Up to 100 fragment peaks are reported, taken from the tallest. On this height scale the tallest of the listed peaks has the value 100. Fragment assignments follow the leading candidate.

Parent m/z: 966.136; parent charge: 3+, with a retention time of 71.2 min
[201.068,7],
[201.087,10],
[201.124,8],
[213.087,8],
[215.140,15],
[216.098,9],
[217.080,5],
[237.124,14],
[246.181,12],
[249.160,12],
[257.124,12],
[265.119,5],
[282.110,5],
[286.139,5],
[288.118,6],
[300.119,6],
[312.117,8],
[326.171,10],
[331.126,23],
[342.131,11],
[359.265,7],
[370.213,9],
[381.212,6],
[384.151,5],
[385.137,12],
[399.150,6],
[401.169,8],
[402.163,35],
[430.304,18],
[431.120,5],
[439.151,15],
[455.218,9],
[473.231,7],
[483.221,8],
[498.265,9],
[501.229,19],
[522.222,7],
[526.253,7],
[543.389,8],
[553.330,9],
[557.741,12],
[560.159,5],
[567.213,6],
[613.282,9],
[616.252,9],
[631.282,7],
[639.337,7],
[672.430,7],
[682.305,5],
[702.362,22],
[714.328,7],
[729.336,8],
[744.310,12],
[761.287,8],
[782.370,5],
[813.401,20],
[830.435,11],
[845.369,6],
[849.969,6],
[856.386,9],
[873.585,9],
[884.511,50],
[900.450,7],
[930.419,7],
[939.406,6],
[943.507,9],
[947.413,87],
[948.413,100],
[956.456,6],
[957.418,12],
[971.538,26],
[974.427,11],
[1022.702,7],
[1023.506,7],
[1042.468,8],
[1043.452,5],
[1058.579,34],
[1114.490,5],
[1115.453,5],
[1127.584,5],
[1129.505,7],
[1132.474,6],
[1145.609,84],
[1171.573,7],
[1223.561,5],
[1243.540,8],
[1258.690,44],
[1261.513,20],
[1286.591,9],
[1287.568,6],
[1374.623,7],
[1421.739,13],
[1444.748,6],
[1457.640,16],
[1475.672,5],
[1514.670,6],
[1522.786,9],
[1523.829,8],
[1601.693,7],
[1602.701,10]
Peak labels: 201.09 -> int(AE), 201.12 -> int(IS), 213.09 -> int(PD), 215.14 -> int(LT), 216.10 -> b2, 217.08 -> int(ES), 237.12 -> int(TY-CO), 246.18 -> y2, 265.12 -> int(TY), 282.11 -> int(SPD-H2O), 286.14 -> int(DAV), 288.12 -> int(ESA), 300.12 -> int(SPD), 331.13 -> b3, 342.13 -> int(PDE), 359.27 -> y3, 384.15 -> b4-H2O, 385.14 -> b4-NH3, 401.17 -> int(DAVD), 402.16 -> b4, 430.30 -> y4, 455.22 -> int(PDEI), 483.22 -> b5-H2O, 501.23 -> b5, 526.25 -> int(PDEIA), 543.39 -> y5, 616.25 -> b6, 639.34 -> int(PDEIAL), 672.43 -> y6, 702.36 -> y13-H2O²⁺, 744.31 -> b8, 845.37 -> b9, 884.51 -> y8, 971.54 -> y9, 1058.58 -> y10, 1115.45 -> b12-NH3, 1127.58 -> y11-H2O, 1132.47 -> b12, 1145.61 -> y11, 1258.69 -> y12, 1261.51 -> b13, 1374.62 -> b14, 1421.74 -> y13, 1457.64 -> b15-H2O, 1475.67 -> b15, 1522.79 -> y14
Matches:
#1 TNDAVDGATESAELTYISSSPDEIALVK (firm)
PTMs: none | Formula: C123H198N30O50 | Calculated mass: 2895.3873 Da | Intensity explained: 52% | From protein: Phospholipid-transporting ATPase IG (ATP11C, Q8NB49) | Position in protein: 479-506 | Taxon: Homo sapiens | Precursor neutral mass: 2895.386 Da

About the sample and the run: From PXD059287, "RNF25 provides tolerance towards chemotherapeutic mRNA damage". The sample material stems from Homo sapiens. Recorded for this sample: strain: HAP1; material: cells; dose: 5 µM; time: 4 hours; extract: diGly (ubiquitin remnant) peptide enrichment. The peptides come from proteins digested with trypsin. Fragmentation: HCD; instrument: Q Exactive Plus.